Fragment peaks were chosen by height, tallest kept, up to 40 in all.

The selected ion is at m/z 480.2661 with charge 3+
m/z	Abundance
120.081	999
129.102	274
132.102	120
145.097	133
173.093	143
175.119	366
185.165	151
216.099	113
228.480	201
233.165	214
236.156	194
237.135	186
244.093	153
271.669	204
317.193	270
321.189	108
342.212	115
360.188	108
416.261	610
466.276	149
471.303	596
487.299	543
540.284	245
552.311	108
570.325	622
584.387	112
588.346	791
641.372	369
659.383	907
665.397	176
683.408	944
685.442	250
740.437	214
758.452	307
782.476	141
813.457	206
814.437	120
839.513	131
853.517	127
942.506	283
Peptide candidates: {"FLVHESFLYRK": 0.90}
Mods: none | Elemental formula: C70H103N17O16 | Monoisotopic mass: 1437.7769 Da | Precursor mass error: -0.3 ppm | Explained intensity: 21% | Bond coverage: 4 of 10 | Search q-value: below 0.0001 | Protein: FLYWCH-type zinc finger-containing protein 1 (FLYWCH1, Q4VC44) | Observed mass: 1437.776 Da | Order not shown by the fragments: F1-V3, S6-L8, Y9-K11
Labelled peaks: imm. F at 120.081, y1-H2O at 129.102, a2 at 233.165, b3-H2O at 342.212, y3 at 466.276, y8++ at 540.284, y6 at 813.457, y7 at 942.506
Probable second peptide in the scan: SGKSPILVATAVAAR (3+), giving y1 at 175.119, y3 at 317.193, b4 at 360.188, y4 at 416.261, y5 at 487.299, b6 at 570.325, y6 at 588.346, y7 at 659.383, b7 at 683.408, y8 at 758.452, b8 at 782.476, b9 at 853.517

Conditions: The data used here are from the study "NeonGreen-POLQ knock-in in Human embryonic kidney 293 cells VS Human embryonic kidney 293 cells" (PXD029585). Sample organism: Homo sapiens. Digestion: trypsin. Spectra were acquired by HCD fragmentation; the instrument was Orbitrap Exploris 480.